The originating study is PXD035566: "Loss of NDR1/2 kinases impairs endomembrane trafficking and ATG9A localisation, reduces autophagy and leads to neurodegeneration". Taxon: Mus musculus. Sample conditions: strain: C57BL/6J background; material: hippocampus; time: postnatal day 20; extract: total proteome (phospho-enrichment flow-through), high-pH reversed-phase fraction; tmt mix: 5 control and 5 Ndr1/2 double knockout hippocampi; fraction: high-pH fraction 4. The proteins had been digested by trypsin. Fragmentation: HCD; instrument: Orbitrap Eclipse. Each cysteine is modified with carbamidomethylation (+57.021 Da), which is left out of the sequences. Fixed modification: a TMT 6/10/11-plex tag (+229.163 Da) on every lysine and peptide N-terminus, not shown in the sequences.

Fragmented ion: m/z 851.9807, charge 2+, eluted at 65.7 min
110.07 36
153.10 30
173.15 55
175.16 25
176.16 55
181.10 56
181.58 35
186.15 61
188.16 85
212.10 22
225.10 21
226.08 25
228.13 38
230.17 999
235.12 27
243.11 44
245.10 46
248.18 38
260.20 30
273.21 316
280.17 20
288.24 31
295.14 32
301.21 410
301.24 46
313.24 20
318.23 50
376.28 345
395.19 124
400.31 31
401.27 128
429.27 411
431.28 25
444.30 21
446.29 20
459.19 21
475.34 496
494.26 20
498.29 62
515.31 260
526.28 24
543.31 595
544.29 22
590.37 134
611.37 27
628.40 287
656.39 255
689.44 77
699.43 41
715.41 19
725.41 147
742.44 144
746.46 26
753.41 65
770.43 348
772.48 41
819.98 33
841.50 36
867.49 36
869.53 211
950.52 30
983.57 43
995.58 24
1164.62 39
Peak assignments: y1+ (376.28) | y2+ (475.34) | y3+ (590.37) | y4+ (689.44) | b1+ (301.21) | b2+ (429.27) | b3+ (543.31) | b4+ (656.39) | b5+ (770.43) | b6+ (867.49) | y5-CH4SO+ (772.48) | y6-CH4SO+ (869.53) | y7-CH4SO+ (983.57) | b3-NH3+ (526.28) | b5-NH3+ (753.41) | b7-CH4SO+ (950.52) | b9-CH4SO+ (1164.62) | a1+ (273.21) | a2+ (401.27) | a3+ (515.31) | a4+ (628.40) | a5+ (742.44) | precursor-CH4SO++ (819.98) | int(NP) (212.10) | int(NL) (228.13) | int(QN) (243.11) | int(PM(+15.99)) (245.10) | int(PM(+15.99)VD) (459.19) | cleaved tag (230.17)
Putative IDs:
1. AQNLNPM(+15.99)VDVK | 0.99
Calculated mass: 1701.9489 Da; Error: -1.2 ppm; Intensity explained: 81%; Protein's organism: Mus musculus; Order not shown by the fragments: none